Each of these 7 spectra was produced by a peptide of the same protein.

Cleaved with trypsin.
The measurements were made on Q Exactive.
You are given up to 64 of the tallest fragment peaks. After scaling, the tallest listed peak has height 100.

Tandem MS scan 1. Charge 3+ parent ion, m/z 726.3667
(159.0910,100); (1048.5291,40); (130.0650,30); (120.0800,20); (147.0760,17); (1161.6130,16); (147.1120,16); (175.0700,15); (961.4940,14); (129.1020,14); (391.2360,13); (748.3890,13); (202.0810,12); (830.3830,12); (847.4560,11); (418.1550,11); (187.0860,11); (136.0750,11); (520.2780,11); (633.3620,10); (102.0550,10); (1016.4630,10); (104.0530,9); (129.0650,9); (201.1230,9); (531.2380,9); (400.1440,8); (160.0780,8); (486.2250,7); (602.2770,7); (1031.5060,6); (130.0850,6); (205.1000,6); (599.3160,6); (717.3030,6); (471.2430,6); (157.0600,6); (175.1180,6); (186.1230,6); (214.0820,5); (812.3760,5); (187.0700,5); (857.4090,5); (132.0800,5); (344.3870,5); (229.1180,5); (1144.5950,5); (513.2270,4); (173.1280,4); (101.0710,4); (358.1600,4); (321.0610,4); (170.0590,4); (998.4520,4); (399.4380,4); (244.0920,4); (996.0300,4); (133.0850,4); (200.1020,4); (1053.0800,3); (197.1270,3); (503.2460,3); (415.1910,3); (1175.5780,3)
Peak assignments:
y1 +K	147.1120
y3 +LM	391.2360
y4 +E	520.2780
y5 +L	633.3620
y6 +D	748.3890
y7 +V	847.4560
y8 +N	961.4940
y9 +S	1048.5291
y10 +L	1161.6130
b2 +SS	175.0700
b5 +GGE	418.1550
b6 +I	531.2380
b7 +A	602.2770
b8 +D	717.3030
b9 +L	830.3830
b10 +W	1016.4630
y1-18	129.1020
y1-17	130.0850
y4-17	503.2460
y9-17	1031.5060
y10-17	1144.5950
b2-18	157.0600
b3-18	214.0820
b5-18	400.1440
b6-18	513.2270
b9-18	812.3760
b10-18	998.4520
a2	147.0760
internal LS-28	173.1280
internal GE	187.0700
internal LS	201.1230
internal SN	202.0810
internal DL	229.1180
internal GGE	244.0920
internal DLE	358.1600
internal DLEL	471.2430
imm E	102.0550
imm M	104.0530
imm W	159.0910
Possible peptides:
- SSGGEIADLWLSNVDLELMK: 99%

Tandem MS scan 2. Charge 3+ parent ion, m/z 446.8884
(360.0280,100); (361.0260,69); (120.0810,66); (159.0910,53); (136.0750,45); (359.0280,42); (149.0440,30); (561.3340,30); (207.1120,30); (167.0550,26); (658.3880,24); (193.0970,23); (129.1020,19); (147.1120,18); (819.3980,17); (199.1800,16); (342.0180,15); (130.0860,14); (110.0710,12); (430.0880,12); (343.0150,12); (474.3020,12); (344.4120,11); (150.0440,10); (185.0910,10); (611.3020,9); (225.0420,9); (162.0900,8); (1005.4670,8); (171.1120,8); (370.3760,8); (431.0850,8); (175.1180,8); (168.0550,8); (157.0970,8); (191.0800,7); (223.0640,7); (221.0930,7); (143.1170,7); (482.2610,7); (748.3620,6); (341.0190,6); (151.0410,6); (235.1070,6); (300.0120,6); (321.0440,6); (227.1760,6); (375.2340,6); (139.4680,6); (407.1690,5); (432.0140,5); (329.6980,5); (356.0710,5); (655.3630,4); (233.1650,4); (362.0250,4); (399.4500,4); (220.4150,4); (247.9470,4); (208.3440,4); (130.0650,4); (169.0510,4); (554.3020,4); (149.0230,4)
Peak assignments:
y1 +K	147.1120
y4 +STF	482.2610
y5 +E	611.3020
y6 +H	748.3620
y7 +A	819.3980
y8 +W	1005.4670
b2 +LG	171.1120
y1-18	129.1020
y1-17	130.0860
a2	143.1170
internal GYW	407.1690
imm H	110.0710
imm F	120.0810
imm Y	136.0750
imm W	159.0910
Possible peptides:
- LGYWAHESTFK: 99%

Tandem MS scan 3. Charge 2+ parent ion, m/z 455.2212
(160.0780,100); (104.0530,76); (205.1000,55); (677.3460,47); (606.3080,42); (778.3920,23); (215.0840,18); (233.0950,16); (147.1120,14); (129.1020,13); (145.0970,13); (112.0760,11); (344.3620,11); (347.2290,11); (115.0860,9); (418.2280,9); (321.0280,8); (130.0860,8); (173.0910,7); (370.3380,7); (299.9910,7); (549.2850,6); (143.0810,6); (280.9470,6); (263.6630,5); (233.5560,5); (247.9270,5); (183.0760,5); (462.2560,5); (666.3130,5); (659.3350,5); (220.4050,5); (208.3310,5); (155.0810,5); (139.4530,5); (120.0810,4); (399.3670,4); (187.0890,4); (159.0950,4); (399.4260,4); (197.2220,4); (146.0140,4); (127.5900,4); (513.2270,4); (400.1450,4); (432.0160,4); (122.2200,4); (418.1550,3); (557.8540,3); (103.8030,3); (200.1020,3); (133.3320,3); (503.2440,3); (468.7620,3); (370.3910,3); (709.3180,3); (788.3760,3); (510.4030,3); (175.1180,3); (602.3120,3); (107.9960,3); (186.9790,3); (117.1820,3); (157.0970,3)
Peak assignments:
y1 +K	147.1120
y3 +SL	347.2290
y4 +D	462.2560
y5 +S	549.2850
y6 +G	606.3080
y7 +A	677.3460
y8 +T	778.3920
b2 +MT	233.0950
y1-18	129.1020
y1-17	130.0860
y7-18	659.3350
b2-18	215.0840
a2	205.1000
internal TA-28	145.0970
internal TA-18	155.0810
internal TA	173.0910
imm M	104.0530
Possible peptides:
- MTAGSDSLK: 99%

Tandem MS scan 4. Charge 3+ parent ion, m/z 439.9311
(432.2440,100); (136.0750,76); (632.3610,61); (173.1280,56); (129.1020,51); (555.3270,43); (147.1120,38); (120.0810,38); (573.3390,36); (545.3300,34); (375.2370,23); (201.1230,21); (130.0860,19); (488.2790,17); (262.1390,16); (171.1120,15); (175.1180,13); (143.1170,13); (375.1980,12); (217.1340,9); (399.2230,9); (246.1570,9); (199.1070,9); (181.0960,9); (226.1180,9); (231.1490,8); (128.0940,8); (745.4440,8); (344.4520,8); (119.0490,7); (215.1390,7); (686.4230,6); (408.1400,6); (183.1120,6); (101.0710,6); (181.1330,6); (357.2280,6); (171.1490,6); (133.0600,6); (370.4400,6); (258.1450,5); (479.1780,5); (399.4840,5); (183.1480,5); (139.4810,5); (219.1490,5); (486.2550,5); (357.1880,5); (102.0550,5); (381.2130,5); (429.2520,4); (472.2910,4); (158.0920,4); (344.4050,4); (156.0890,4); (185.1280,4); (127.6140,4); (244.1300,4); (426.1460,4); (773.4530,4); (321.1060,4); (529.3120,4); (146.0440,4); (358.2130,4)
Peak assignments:
y1 +K	147.1120
y2 +D	262.1390
y4 +GL	432.2440
y5 +L	545.3300
y6 +S	632.3610
y7 +L	745.4440
b3 +KVF	375.2370
b4 +P	472.2910
b5 +T	573.3390
b6 +L	686.4230
b7 +S	773.4530
y1-18	129.1020
y1-17	130.0860
y2-18	244.1300
b3-18	357.2280
b3-17	358.2130
b5-18	555.3270
internal LG-28	143.1170
internal LG	171.1120
internal LS-28	173.1280
internal PT-18	181.0960
internal LS-18	183.1120
internal PT	199.1070
internal LS	201.1230
internal TL	215.1390
internal SLG	258.1450
internal PTLS	399.2230
imm F	120.0810
Possible peptides:
- KVFPTLSLGLDK: 99%

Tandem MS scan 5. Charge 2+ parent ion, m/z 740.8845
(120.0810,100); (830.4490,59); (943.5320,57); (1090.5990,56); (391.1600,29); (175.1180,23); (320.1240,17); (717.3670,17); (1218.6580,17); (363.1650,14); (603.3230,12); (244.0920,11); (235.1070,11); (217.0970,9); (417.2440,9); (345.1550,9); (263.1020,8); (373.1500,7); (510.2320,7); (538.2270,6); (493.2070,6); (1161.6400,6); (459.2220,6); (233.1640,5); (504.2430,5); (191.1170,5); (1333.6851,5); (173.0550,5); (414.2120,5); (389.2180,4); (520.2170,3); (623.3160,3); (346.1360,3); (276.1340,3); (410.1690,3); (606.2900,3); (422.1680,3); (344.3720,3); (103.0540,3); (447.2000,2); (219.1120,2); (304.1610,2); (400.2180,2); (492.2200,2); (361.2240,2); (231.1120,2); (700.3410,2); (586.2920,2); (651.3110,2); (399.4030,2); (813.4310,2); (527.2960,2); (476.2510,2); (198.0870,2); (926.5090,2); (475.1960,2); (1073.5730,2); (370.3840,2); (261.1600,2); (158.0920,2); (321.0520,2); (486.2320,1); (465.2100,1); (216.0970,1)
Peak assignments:
y1 +R	175.1180
y2 +E	304.1610
y3 +L	417.2440
y4 +W	603.3230
y5 +N	717.3670
y6 +I	830.4490
y7 +I	943.5320
y8 +F	1090.5990
y9 +A	1161.6400
y10 +G	1218.6580
y11 +D	1333.6851
b2 +FD	263.1020
b3 +G	320.1240
b4 +A	391.1600
b5 +F	538.2270
b6 +I	651.3110
y1-17	158.0920
y3-17	400.2180
y4-17	586.2920
y5-17	700.3410
y7-17	926.5090
y8-17	1073.5730
b4-18	373.1500
b5-18	520.2170
a2	235.1070
a4	363.1650
a5	510.2320
a6	623.3160
internal DG	173.0550
internal AF-28	191.1170
internal AF	219.1120
internal FI-28	233.1640
internal DGA	244.0920
internal FI	261.1600
internal GAF	276.1340
internal GAFI	389.2180
internal INW	414.2120
internal IINW	527.2960
imm F	120.0810
Possible peptides:
- FDGAFIINWLER: 99%

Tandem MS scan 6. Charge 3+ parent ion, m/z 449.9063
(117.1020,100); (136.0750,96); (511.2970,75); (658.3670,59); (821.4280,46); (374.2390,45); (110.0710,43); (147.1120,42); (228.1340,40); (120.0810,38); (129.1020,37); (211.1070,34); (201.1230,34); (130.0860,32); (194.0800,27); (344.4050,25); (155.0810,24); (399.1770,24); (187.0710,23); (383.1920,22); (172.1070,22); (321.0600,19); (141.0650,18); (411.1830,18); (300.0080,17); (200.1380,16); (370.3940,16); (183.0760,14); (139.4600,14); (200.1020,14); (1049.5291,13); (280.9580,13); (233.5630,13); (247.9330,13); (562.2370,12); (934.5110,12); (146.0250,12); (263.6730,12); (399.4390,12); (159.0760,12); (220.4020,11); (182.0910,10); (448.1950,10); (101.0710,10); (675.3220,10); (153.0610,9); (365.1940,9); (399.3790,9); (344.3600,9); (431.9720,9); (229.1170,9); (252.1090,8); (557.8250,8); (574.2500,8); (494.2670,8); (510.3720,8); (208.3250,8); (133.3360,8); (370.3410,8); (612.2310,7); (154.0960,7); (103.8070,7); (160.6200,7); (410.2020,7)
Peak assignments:
y1 +K	147.1120
y3 +NL	374.2390
y4 +H	511.2970
y5 +F	658.3670
y6 +Y	821.4280
y7 +L	934.5110
y8 +D	1049.5291
b2 +VQ	228.1340
y1-18	129.1020
y1-17	130.0860
y4-17	494.2670
b2-17	211.1070
a2	200.1380
internal AD-28	159.0760
internal QA-28	172.1070
internal AD	187.0710
internal QA	200.1020
internal DL-28	201.1230
internal DL	229.1170
internal HN	252.1090
internal HNL	365.1940
internal FHN	399.1770
internal YFH	448.1950
internal YFHN	562.2370
imm Q	101.0710
imm H	110.0710
imm F	120.0810
imm Y	136.0750
Possible peptides:
- VQADLYFHNLK: 99%

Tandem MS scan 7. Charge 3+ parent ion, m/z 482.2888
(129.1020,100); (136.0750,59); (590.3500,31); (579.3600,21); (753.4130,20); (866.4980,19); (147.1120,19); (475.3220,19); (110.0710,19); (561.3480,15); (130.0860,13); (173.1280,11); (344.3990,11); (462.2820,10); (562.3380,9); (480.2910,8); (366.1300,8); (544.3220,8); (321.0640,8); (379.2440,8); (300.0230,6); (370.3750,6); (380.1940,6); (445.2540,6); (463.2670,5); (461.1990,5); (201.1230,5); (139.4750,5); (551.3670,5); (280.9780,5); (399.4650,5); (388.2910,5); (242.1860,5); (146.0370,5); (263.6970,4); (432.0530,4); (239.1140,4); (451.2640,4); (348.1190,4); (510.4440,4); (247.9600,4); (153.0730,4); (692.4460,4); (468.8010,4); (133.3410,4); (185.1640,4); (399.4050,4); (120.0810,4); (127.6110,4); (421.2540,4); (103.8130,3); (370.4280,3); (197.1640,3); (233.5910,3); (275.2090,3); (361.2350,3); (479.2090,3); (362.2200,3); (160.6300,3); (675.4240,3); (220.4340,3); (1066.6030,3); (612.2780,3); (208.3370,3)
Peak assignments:
y1 +K	147.1120
y2 +K	275.2090
y3 +L	388.2910
y4 +S	475.3220
y5 +D	590.3500
y6 +Y	753.4130
y7 +I	866.4980
y9 +TV	1066.6030
b2 +KI	242.1860
b3 +H	379.2440
b4 +T	480.2910
b5 +V	579.3600
b6 +I	692.4460
y1-18	129.1020
y1-17	130.0860
b3-18	361.2350
b3-17	362.2200
b4-18	462.2820
b4-17	463.2670
b5-18	561.3480
b5-17	562.3380
b6-17	675.4240
a5	551.3670
internal TV-28	173.1280
internal TV	201.1230
internal HT	239.1140
internal YDS-18	348.1190
internal YDS	366.1300
internal IHTV	451.2640
internal IYDS	479.2090
imm H	110.0710
imm Y	136.0750
Possible peptides:
- KIHTVIYDSLKK: 99%

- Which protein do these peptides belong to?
  DNA polymerase (2, P03680, Bacillus phage).

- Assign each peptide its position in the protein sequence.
  VQADLYFHNLK (54-64), FDGAFIINWLER (65-76), KIHTVIYDSLKK (114-125), MTAGSDSLK (188-196), KVFPTLSLGLDK (209-220), SSGGEIADLWLSNVDLELMK (318-337), LGYWAHESTFK (480-490).

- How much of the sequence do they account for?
  87/575 residues (15%).